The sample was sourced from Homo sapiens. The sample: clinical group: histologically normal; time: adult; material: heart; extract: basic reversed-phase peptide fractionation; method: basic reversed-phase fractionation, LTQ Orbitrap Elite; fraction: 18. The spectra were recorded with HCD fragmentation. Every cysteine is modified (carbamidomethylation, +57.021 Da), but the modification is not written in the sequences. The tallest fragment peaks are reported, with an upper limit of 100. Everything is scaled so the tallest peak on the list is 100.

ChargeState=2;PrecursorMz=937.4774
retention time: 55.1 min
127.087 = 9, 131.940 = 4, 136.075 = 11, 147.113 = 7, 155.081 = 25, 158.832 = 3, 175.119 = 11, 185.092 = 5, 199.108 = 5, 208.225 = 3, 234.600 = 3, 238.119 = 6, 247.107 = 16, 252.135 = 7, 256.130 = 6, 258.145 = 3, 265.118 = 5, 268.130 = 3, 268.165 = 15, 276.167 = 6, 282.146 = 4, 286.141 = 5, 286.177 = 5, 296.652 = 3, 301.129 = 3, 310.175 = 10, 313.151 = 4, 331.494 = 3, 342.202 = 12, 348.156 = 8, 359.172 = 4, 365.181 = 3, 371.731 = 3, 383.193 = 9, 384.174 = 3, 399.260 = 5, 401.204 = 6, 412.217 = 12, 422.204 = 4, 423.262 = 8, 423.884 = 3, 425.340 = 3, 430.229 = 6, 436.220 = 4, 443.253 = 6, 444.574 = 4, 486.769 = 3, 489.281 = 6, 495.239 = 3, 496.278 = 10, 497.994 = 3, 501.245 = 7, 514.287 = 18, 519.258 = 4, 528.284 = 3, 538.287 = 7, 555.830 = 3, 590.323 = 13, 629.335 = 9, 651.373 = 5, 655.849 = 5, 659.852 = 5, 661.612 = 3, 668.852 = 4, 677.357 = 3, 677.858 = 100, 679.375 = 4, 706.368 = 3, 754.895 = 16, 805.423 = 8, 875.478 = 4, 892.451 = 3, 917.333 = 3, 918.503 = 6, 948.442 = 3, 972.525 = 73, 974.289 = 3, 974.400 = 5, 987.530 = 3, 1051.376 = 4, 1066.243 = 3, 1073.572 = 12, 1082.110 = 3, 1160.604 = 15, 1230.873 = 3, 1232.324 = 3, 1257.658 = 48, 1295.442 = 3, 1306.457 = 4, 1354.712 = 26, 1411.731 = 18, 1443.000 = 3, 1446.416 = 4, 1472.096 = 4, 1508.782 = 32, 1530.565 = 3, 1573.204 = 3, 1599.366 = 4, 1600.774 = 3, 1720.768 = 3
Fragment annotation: y12++ (677.858), y8 (972.525), y11 (1257.658), y14 (1508.782), y12 (1354.712), PG internal (155.081), y13 (1411.731), y14++ (754.895), b2-H2O (247.107), y10 (1160.604), y5 (590.323), y9 (1073.572), y1 (175.119), imm Y (136.075), y11++ (629.335), PG-CO internal (127.087), PPST internal (383.193), y15++ (805.423), b3-H2O (348.156), PGP internal (252.135), WVTN internal (501.245), TPG-H2O internal (238.119), TPG internal (256.130), y4 (489.281), y2 (276.167), TP internal (199.108), PS internal (185.092), PST internal (286.141), b2 (265.118), PGPPS internal (436.220), y7 (875.478), y12-H2O++ (668.852), PPS internal (282.146), y13++ (706.368), y9-H2O++ (528.284), PST-H2O internal (268.130), y8++ (486.769)
Hits:
1. YTTPGPPSTPWVTNVTR	confident
Calculated mass: 1872.9370 Da
Mass error: +1.7 ppm
Bond coverage: 13 of 16
Protein: Titin (TTN, Q8WZ42)
Neutral mass: 1872.940 Da
Residues whose order the peaks leave open: Y1-T2, W11-V12, N14-V15